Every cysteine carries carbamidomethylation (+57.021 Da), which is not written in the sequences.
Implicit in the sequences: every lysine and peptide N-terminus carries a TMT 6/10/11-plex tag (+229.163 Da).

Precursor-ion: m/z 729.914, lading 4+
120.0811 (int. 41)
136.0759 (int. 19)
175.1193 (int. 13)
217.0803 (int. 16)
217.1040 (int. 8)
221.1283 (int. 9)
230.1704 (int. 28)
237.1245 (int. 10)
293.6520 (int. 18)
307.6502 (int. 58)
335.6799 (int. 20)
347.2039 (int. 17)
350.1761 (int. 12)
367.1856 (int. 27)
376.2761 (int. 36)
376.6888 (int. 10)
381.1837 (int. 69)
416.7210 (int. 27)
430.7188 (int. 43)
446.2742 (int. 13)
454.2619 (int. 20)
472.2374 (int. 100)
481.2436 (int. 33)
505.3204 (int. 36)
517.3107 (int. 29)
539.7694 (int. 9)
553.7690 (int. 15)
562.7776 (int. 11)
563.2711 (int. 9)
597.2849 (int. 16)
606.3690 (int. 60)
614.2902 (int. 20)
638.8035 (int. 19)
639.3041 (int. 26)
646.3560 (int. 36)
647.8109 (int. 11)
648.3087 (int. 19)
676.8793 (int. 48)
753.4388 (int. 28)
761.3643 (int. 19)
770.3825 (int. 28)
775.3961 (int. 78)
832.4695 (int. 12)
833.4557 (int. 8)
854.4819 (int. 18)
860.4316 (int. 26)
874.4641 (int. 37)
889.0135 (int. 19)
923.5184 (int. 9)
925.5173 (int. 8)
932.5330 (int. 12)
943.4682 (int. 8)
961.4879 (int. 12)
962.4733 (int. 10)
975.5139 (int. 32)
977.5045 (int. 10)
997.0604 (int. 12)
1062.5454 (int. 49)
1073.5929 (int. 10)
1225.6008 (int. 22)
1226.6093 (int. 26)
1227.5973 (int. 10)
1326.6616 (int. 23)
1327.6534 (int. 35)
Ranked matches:
#1 HMNSAPQKPTLLSQATFTEK (99%)
Modified residues: only the fixed ones
Monoisotopic mass: 2915.6147 Da
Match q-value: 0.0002
From protein: Nuclear pore complex protein Nup107 (Nup107, P52590)
Protein's organism: Rattus norvegicus
Identified fragments: imm(F) at 120.0811; tag ion at 230.1704; b4^2 at 350.1761; y1 at 376.2761; b5-18^2 at 376.6888; y6-18^2 at 454.2619; y2 at 505.3204; y3 at 606.3690; b8^2 at 676.8793; y4 at 753.4388; b5 at 770.3825; b11^2 at 832.4695; y5 at 854.4819; b12^2 at 889.0135; b13-18^2 at 923.5184; y6 at 925.5173; b13^2 at 932.5330; b16-18^2 at 1073.5929
Probably co-isolated: SHCFVTYSTVEEAVATR, 3+, precursor 729.37. Ions: y1 at 175.1193; y3 at 347.2039; y4 at 446.2742; y5 at 517.3107; b3 at 614.2902; y6 at 646.3560; b4 at 761.3643; y7 at 775.3961; b5 at 860.4316; y8 at 874.4641; y9 at 975.5139; y10 at 1062.5454; y11 at 1225.6008; y12 at 1326.6616

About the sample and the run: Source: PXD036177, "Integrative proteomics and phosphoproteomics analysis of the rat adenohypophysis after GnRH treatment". Species: Rattus norvegicus. Experimental condition: material: adenohypophysis; multiplexed conditions: negative control and GnRH (gonadorelin) treated. Protease used: trypsin. Setup: Q Exactive HF, HCD.